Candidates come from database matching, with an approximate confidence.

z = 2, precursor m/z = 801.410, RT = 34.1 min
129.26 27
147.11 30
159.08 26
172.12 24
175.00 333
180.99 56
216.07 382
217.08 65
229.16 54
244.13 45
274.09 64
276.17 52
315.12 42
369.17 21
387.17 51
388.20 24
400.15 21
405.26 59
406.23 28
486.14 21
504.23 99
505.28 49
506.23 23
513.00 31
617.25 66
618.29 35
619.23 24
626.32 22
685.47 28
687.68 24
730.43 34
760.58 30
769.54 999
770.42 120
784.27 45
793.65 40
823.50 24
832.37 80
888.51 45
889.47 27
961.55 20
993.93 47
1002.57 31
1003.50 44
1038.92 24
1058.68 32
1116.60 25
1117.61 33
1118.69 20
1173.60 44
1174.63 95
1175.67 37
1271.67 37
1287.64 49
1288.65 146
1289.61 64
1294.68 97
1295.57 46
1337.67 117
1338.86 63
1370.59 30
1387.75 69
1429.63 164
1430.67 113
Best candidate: SQVNGNNGTLIVEEK 0.99
Formula: C66H112N20O26; Monoisotopic mass: 1600.8057 Da; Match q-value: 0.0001; Source protein: Constitutive coactivator of PPAR-gamma-like protein 2 (Fam120c, Q8C3F2); Protein positions: 1026-1040; Species: Mus musculus; Observed mass: 1600.805 Da; Residues whose order the peaks leave open: S1-Q2, G8-T9
Ions assigned: 147.11 (y1); 276.17 (y2); 405.26 (y3); 504.23 (y4); 617.25 (y5); 730.43 (y6); 888.51 (y8); 1002.57 (y9); 1116.60 (y10); 1173.60 (y11); 1287.64 (y12); 216.07 (b2); 315.12 (b3); 387.17 (y3-H2O); 618.29 (y5 isotope); 889.47 (y8 isotope)

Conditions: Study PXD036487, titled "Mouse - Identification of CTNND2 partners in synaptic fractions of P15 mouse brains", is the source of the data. The material is from Mus musculus. Sample conditions: strain: Swiss; material: brain synaptic membrane fraction; time: postnatal day 15. Digestion protease: trypsin. Fragmentation by HCD; spectra measured on Orbitrap Fusion. Fragments were measured at unit resolution, so match them within 0.5 m/z.